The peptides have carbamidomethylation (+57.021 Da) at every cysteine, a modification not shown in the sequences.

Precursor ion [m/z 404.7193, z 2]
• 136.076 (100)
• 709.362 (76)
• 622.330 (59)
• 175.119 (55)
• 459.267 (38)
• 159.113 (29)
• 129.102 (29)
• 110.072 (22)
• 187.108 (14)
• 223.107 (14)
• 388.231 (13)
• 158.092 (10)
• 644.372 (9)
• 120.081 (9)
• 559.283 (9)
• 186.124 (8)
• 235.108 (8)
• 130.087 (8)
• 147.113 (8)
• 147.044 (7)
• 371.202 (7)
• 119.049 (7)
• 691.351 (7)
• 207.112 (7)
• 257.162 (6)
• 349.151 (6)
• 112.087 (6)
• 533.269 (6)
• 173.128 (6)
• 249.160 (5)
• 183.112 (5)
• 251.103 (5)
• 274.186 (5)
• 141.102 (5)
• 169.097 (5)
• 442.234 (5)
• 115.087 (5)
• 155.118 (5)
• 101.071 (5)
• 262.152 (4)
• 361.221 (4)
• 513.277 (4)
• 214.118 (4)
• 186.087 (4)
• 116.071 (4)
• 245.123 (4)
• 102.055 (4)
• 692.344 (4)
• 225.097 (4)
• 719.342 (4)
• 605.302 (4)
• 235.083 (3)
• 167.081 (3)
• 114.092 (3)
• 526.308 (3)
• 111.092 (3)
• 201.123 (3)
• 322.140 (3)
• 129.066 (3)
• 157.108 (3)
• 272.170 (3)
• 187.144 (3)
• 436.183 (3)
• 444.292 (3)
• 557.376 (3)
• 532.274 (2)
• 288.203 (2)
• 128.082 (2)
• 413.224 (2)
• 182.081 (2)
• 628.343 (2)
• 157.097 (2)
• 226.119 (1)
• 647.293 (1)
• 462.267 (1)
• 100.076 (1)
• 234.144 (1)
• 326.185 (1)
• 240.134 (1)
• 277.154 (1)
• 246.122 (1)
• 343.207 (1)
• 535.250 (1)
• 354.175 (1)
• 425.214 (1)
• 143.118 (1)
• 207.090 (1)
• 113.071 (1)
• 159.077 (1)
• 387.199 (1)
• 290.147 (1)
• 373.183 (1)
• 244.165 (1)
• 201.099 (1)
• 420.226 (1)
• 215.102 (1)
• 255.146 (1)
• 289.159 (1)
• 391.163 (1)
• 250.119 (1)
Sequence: VSYANVR 99%
Molecular formula: C35H57N11O11 | Calculated monoisotopic mass: 807.4239 Da | Mass error: +0.2 ppm | Bonds covered: 6 of 6 | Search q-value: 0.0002 | Taxon: Neurospora crassa | Precursor neutral mass: 807.424 Da
Ions assigned:
y1	175.119
y2	274.186
y3	388.231
y4	459.267
y5	622.330
y6	709.362
b2	187.108
b5	535.250
y1-H2O	157.108
y1-NH3	158.092
y2-NH3	257.162
y3-NH3	371.202
y5-NH3	605.302
y6-H2O	691.351
b2-H2O	169.097
a2	159.113
int AN	186.087
int NV-CO	186.124
int YA-CO	207.112
int NV	214.118
int SY-CO	223.107
int YA	235.108
int SY	251.103
int SYA	322.140
int YAN	349.151
int SYAN	436.183
immonium R-NH3	112.087
immonium Y	136.076

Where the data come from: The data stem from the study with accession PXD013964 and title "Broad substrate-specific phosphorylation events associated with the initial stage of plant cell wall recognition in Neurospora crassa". Taxon: Neurospora crassa. Conditions of this sample: strain: FGSC 2489; genotype: wild type; medium: Vogel's salts, pre-grown on 2% sucrose; treatment: glucomannodextrins; dose: 2 mM; time: 2 minute. The enzyme used for digestion was trypsin. Spectra were acquired on Q Exactive.